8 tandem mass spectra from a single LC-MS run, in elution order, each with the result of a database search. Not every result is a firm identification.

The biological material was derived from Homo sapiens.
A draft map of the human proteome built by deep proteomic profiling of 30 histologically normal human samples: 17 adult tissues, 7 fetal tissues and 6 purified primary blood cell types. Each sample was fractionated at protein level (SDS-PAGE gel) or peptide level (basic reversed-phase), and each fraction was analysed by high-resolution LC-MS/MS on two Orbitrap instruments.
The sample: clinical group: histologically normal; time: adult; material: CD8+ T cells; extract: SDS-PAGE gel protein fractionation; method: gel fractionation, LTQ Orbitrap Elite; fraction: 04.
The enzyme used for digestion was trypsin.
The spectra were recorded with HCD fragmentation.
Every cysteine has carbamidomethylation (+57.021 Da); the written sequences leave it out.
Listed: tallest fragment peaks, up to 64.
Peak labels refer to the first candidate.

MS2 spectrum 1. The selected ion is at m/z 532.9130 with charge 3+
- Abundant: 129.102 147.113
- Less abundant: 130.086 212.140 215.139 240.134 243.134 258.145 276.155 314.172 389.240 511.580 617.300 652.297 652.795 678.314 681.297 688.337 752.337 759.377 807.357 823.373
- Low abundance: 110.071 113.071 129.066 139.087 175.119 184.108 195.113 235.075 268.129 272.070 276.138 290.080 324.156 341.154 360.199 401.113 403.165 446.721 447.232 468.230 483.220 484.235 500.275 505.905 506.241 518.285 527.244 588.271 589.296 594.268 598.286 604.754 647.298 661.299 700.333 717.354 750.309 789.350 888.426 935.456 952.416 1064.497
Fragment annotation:
129.102: y1-H2O
130.086: y1-NH3
147.113: y1
212.140: b2-CH4SO
258.145: y2-H2O
276.138: b2
276.155: y2
389.240: y3
403.165: internal CEL
468.230: y7(2+)
500.275: y4-H2O
511.580: precursor-CH4SO(3+)
518.285: y4
527.244: precursor-NH3(3+)
588.271: y9-NH3(2+)
598.286: b5-CH4SO
604.754: b9(2+)
652.297: b10-H2O(2+)
652.795: y10-NH3(2+)
661.299: b10(2+)
678.314: y5
789.350: y6-H2O
807.357: y6
935.456: y7
1064.497: y8
Potential peptides:
1) M[Oxidation]KEQEKECELEK (prob. 99%)

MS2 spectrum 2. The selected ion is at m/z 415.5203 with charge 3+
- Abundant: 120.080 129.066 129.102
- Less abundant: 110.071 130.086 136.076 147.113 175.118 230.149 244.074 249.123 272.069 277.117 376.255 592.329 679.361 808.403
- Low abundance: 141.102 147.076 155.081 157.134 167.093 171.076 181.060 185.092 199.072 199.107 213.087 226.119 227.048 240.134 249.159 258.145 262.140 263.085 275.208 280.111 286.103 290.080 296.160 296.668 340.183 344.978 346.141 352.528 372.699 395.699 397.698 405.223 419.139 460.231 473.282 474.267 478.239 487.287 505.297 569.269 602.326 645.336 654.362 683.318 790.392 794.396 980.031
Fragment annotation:
120.080: imm(F)
129.102: y1-H2O
130.086: y1-NH3
147.113: y1
272.069: b2-H2O
275.208: y2
290.080: b2
296.668: y5(2+)
340.183: y6(2+)
376.255: y3
395.699: y7-H2O(2+)
419.139: b3-H2O
478.239: y8(2+)
487.287: y4-H2O
505.297: y4
592.329: y5
679.361: y6
790.392: y7-H2O
808.403: y7
Potential peptides:
1) ECFESSETKK (prob. 99%)

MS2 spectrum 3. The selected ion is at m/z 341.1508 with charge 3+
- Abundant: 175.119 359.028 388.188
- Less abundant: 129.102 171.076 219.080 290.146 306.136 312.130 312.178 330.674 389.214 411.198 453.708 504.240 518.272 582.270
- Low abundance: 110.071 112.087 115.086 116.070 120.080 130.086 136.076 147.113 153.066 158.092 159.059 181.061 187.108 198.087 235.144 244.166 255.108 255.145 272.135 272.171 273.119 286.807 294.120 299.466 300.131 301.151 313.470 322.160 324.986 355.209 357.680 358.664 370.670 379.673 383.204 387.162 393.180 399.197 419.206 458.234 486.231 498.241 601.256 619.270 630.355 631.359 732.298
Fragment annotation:
112.087: imm(R-NH3)
158.092: y1-NH3
175.119: y1
219.080: a2
272.135: y2-H2O
273.119: y2-NH3
290.146: y2
322.160: y5-NH3(2+)
330.674: y5(2+)
379.673: y6-NH3(2+)
387.162: internal DRD
388.188: y6(2+)
389.214: y3
453.708: y7(2+)
486.231: y4-H2O
504.240: y4
732.298: b6
Potential peptides:
1) DMDRDVDR (prob. 99%)

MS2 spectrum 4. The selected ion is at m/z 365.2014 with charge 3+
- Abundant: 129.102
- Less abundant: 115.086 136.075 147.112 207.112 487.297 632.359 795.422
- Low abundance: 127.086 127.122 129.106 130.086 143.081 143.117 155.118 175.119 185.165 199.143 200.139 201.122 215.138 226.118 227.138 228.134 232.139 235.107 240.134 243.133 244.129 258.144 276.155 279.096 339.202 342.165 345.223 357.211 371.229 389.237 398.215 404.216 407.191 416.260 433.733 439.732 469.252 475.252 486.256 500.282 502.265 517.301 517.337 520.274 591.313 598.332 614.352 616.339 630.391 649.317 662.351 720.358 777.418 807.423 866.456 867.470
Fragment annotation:
129.102: y1-H2O
130.086: y1-NH3
136.075: imm(Y)
147.112: y1
200.139: a2
228.134: b2
258.144: y2-H2O
276.155: y2
357.211: internal DKL
371.229: y3-H2O
389.237: y3
398.215: y6(2+)
407.191: internal YDK
433.733: y7(2+)
486.256: internal DKLE
517.337: y4
520.274: internal YDKL
614.352: y5-H2O
632.359: y5
777.418: y6-H2O
795.422: y6
866.456: y7
Potential peptides:
1) [Carbamyl]-ALAYDKLEK (prob. 99%)

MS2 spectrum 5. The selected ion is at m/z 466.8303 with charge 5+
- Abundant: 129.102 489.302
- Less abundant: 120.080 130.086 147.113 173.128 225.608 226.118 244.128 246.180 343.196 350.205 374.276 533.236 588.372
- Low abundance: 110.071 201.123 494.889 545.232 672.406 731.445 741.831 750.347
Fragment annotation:
110.071: imm(H)
120.080: imm(F)
129.102: y1-H2O
130.086: y1-NH3
147.113: y1
226.118: b2-NH3
244.128: internal DK
246.180: y2
343.196: internal VDK
350.205: y6-H2O(2+)
374.276: y3
489.302: y4
588.372: y5
741.831: b12-NH3(2+)
750.347: b12(2+)
Potential peptides:
1) KNN[Deamidated]HQEDKIEFDNEVDKVK (prob. 25%)
2) KNNHQ[Deamidated]EDKIEFDNEVDKVK (prob. 25%)
3) KN[Deamidated]NHQEDKIEFDNEVDKVK (prob. 20%)
4) KNNHQEDKIEFDN[Deamidated]EVDKVK (prob. 15%)
The peaks do not settle the modification site.

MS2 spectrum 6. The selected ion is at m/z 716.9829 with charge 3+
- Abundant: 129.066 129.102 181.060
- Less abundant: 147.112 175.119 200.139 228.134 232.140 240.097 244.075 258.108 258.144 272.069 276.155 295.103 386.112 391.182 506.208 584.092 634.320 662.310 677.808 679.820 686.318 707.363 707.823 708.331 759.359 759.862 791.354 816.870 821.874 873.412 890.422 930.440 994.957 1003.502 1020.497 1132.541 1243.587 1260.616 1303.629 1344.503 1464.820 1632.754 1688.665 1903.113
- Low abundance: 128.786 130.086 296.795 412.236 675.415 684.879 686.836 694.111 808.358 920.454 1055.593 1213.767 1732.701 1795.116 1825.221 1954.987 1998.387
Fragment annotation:
129.102: y1-H2O
130.086: y1-NH3
147.112: y1
200.139: internal NL-CO
228.134: internal NL
240.097: internal EQ-H2O
258.108: internal EQ
258.144: y2-H2O
272.069: b2-H2O
276.155: y2
386.112: b3-H2O
391.182: y3
506.208: y4
662.310: y5
686.318: y11-NH3(2+)
759.359: y12(2+)
759.862: y12(2+)+i
791.354: y6
808.358: y13-NH3(2+)
816.870: y13(2+)
873.412: y14(2+)
890.422: y7
930.440: y15(2+)
1003.502: y8
1132.541: y9
1243.587: y10-NH3
1260.616: y10
1632.754: y13
Potential peptides:
1) [Acetyl]-SCNLDEQQELVERDDEK (prob. 99%)

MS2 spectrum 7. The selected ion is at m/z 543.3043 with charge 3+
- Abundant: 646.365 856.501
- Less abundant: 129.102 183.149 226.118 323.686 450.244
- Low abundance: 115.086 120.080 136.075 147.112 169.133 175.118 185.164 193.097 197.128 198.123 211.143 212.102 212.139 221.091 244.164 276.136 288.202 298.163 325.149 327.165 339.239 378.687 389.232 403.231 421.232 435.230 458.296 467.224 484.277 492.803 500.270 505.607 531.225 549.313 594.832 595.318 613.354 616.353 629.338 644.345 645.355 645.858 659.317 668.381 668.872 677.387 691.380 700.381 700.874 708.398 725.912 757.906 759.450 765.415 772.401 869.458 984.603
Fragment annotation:
120.080: imm(F)
169.133: internal PV-CO
175.118: y1
183.149: a2
197.128: internal PV
198.123: internal PQ-CO
211.143: b2
226.118: internal PQ
276.136: internal M[Oxidation]K
323.686: y5(2+)
327.165: internal PQT
339.239: internal KPL
435.230: b8(2+)
450.244: y3
492.803: y8(2+)
505.607: y13(3+)
531.225: internal PQTGM[Oxidation]
549.313: y4
594.832: y10(2+)
613.354: y11-CH4SO(2+)
629.338: y5-NH3
645.355: y11(2+)
645.858: y11(2+)+i
646.365: y5
659.317: internal PQTGM[Oxidation]K
700.381: y12-H2O(2+)
700.874: y12-NH3(2+)
708.398: b7-CH4SO
725.912: y13-CH4SO(2+)
757.906: y13(2+)
759.450: y6
772.401: b7
856.501: y7
869.458: b8
984.603: y8
Potential peptides:
1) LPQTGM[Oxidation]KPLPVFQR (prob. 99%)

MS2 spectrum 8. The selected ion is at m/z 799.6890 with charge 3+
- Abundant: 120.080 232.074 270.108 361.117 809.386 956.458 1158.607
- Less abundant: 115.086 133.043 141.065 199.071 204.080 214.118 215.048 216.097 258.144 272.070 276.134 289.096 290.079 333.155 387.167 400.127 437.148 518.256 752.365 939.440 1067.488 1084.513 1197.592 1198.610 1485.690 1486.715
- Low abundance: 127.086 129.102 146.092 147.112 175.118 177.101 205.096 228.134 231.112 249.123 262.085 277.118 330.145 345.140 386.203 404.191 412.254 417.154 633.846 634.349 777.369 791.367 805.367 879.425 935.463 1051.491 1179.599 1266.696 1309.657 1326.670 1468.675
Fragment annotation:
120.080: imm(F)
129.102: y1-H2O
133.043: imm(C(cam))
147.112: y1
177.101: internal GF-CO
204.080: a2
205.096: internal GF
232.074: b2
249.123: internal EF-CO
258.144: y2-NH3
262.085: internal CE-CO
272.070: internal CE-H2O
276.134: internal FQ
277.118: internal EF
289.096: internal QC
290.079: internal CE
333.155: internal GFQ
361.117: b3
386.203: y3-H2O
404.191: internal AGFQ
417.154: internal QCQ
437.148: internal CEF
518.256: y4
752.365: y6
791.367: y7-H2O
809.386: y7
939.440: y8-NH3
956.458: y8
1067.488: y9-NH3
1084.513: y9
1179.599: y10-H2O
1197.592: y10
1468.675: y12-NH3
1485.690: y12
Potential peptides:
1) ACEFAGFQCQIQFGPHNEQK selected as M+1 (prob. 90%)